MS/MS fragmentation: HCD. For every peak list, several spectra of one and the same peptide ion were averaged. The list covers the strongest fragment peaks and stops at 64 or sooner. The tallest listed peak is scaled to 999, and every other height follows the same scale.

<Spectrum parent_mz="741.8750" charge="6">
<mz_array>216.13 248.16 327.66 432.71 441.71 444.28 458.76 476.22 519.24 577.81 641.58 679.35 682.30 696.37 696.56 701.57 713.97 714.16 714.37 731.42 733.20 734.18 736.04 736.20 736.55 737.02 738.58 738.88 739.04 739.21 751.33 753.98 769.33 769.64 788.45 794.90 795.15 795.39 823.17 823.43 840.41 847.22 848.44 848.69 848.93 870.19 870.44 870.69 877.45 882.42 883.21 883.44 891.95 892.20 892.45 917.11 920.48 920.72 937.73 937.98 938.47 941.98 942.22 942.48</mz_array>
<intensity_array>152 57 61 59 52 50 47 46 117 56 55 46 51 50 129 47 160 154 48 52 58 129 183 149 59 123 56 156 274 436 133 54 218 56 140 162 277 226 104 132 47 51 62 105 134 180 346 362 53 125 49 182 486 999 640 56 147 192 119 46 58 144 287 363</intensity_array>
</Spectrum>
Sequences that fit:
  SKDSTYSLSSTLTLSKADYEKHKVYAC(cam)EVTHQGLSSPVTK [strong]
Calculated monoisotopic mass: 4445.2061 Da
Explained intensity: 24%
Residues whose order the peaks leave open: S1-K2, D3-T5, S9-K21, H22-K23, V24-V29, T30-H31, L34-S36, P37-V38, T39-K40
Annotation:
y2 248.16
y4 444.28
y7 731.42
y8 788.45
y9 2+ 458.76
y11 2+ 577.81
y17 2+ 938.47
y19 3+ 714.37
b2 216.13
b5 519.24
b6 682.30
b7 769.33
b8 882.42
b8 2+ 441.71
b7-H2O 751.33
b8-H2O 2+ 432.71
b9-H2O 2+ 476.22
b17-NH3 2+ 877.45
parent-H2O 6+ 738.88
parent-NH3 6+ 739.04
parent-NH3 6+ isotope 739.21